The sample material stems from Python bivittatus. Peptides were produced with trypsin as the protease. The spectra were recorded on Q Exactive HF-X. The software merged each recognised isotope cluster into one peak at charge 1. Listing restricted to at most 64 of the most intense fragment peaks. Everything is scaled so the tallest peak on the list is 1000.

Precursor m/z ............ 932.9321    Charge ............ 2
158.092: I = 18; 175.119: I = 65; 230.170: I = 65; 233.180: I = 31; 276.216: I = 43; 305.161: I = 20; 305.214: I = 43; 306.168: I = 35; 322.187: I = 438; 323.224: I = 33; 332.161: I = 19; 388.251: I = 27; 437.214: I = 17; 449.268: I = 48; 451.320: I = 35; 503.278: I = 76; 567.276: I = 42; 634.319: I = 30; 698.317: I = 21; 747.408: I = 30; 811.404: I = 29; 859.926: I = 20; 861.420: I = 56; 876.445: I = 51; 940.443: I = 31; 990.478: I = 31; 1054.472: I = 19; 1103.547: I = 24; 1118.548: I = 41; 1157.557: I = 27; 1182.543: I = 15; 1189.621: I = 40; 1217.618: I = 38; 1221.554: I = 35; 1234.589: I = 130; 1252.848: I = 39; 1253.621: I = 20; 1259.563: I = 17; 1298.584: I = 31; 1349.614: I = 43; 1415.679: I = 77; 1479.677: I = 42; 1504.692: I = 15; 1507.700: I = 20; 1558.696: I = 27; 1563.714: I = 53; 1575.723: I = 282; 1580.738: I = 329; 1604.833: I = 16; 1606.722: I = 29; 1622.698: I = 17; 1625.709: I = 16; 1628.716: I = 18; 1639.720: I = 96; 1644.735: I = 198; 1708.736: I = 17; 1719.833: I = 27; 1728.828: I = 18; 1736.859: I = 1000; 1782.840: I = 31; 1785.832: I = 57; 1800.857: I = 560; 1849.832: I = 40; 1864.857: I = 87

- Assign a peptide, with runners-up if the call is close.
  [TMTpro]-M[Oxidation]DMLENQVM[Oxidation]DFR
P(correct): 99%
Other candidates: nothing close

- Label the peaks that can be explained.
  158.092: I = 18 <y1-NH3>; 175.119: I = 65 <y1>; 230.170: I = 65 <?>; 233.180: I = 31 <?>; 276.216: I = 43 <?>; 305.161: I = 20 <y2-NH3>; 305.214: I = 43 <cleaved tag>; 306.168: I = 35 <?>; 322.187: I = 438 <y2>; 323.224: I = 33 <?>; 332.161: I = 19 <?>; 388.251: I = 27 <?>; 437.214: I = 17 <y3>; 449.268: I = 48 <?>; 451.320: I = 35 <?>; 503.278: I = 76 <b2-CH4SO>; 567.276: I = 42 <b2>; 634.319: I = 30 <b3-CH4SO>; 698.317: I = 21 <b3>; 747.408: I = 30 <b4-CH4SO>; 811.404: I = 29 <b4>; 859.926: I = 20 <?>; 861.420: I = 56 <y7-CH4SO>; 876.445: I = 51 <b5-CH4SO>; 940.443: I = 31 <b5>; 990.478: I = 31 <?>; 1054.472: I = 19 <?>; 1103.547: I = 24 <y9-CH4SO>; 1118.548: I = 41 <b7-CH4SO>; 1157.557: I = 27 <?>; 1182.543: I = 15 <b7>; 1189.621: I = 40 <?>; 1217.618: I = 38 <b8-CH4SO>; 1221.554: I = 35 <?>; 1234.589: I = 130 <y10-CH4SO>; 1252.848: I = 39 <?>; 1253.621: I = 20 <?>; 1259.563: I = 17 <?>; 1298.584: I = 31 <y10>; 1349.614: I = 43 <y11-CH4SO>; 1415.679: I = 77 <?>; 1479.677: I = 42 <b10-CH4SO>; 1504.692: I = 15 <?>; 1507.700: I = 20 <?>; 1558.696: I = 27 <?>; 1563.714: I = 53 <?>; 1575.723: I = 282 <?>; 1580.738: I = 329 <?>; 1604.833: I = 16 <?>; 1606.722: I = 29 <?>; 1622.698: I = 17 <?>; 1625.709: I = 16 <?>; 1628.716: I = 18 <?>; 1639.720: I = 96 <?>; 1644.735: I = 198 <?>; 1708.736: I = 17 <?>; 1719.833: I = 27 <?>; 1728.828: I = 18 <?>; 1736.859: I = 1000 <?>; 1782.840: I = 31 <?>; 1785.832: I = 57 <?>; 1800.857: I = 560 <?>; 1849.832: I = 40 <?>; 1864.857: I = 87 <precursor>

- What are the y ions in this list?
  y1, y2, y3 and y10.

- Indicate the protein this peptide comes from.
  Glutathione S-transferase (LOC103068242, A0A9F2QBV2), residues 95 to 106.

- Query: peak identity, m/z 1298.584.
  The peak at m/z 1298.584 is y10: the last 10 residues (MLENQVMDFR), charge 1+.